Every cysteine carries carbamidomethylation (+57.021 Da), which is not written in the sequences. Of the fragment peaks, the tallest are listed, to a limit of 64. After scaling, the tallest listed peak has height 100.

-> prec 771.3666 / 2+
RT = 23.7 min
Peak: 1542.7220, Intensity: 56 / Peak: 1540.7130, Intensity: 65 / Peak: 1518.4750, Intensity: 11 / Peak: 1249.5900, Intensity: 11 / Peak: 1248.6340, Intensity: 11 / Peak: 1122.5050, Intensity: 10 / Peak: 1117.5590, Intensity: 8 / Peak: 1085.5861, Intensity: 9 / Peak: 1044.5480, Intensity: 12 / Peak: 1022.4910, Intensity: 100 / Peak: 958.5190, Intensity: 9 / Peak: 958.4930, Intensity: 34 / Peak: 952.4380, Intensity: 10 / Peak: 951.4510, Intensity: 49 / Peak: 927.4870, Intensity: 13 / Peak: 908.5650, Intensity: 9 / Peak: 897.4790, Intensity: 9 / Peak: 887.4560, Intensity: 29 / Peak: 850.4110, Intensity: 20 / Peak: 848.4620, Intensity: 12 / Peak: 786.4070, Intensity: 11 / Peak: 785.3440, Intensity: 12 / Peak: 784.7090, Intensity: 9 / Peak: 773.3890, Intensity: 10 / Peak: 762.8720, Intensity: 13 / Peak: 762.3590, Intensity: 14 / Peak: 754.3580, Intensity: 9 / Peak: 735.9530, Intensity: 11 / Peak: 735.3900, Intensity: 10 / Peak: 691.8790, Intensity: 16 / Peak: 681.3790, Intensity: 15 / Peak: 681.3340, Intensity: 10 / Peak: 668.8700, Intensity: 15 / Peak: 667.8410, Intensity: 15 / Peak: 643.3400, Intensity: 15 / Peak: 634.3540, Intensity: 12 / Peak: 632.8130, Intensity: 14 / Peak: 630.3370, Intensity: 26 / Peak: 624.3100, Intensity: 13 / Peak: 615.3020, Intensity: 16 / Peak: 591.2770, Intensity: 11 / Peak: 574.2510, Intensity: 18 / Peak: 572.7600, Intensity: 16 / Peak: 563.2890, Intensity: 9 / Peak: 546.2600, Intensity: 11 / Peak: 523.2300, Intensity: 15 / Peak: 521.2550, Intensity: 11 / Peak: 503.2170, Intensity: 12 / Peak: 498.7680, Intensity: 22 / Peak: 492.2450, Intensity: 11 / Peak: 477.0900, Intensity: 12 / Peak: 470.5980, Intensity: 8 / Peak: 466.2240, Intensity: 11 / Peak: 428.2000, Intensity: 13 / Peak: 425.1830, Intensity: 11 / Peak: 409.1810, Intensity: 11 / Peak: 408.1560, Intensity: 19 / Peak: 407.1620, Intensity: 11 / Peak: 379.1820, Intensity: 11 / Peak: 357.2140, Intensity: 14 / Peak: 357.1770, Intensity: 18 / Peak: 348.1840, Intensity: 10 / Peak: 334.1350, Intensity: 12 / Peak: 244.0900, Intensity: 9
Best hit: YNELATDLVNM[Oxidation]SR [50%]; else YNELATDIVNM[Oxidation]SR [50%]
The sequence fits with Ile and with Leu.
Observed mass: 1540.719 Da
Interpreted peaks under the best match:
357.1770 → NEL internal
407.1620 → b3
409.1810 → y3
503.2170 → b4-NH3
523.2300 → y4
574.2510 → b5-NH3
591.2770 → b5
624.3100 → y11-NH3++
632.8130 → y11++
681.3340 → y12-NH3++
735.3900 → y6
762.3590 → precursor-H2O++
786.4070 → y7-CH4SO
850.4110 → y7
887.4560 → y8-CH4SO
951.4510 → y8
958.4930 → y9-CH4SO
1022.4910 → y9
1117.5590 → y10-H2O

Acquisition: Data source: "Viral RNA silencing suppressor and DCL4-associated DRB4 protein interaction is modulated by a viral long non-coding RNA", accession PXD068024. The origin of the sample is Nicotiana benthamiana. Experimental condition: material: leaf; treatment: TurboID-EYFP-p14 (bait); extract: streptavidin enrichment of biotinylated proteins; dose: 200 µM biotin; time: 40 h post-infiltration plus 6 h biotin; method: timsTOF Pro 2, DDA. Protein cleavage by trypsin.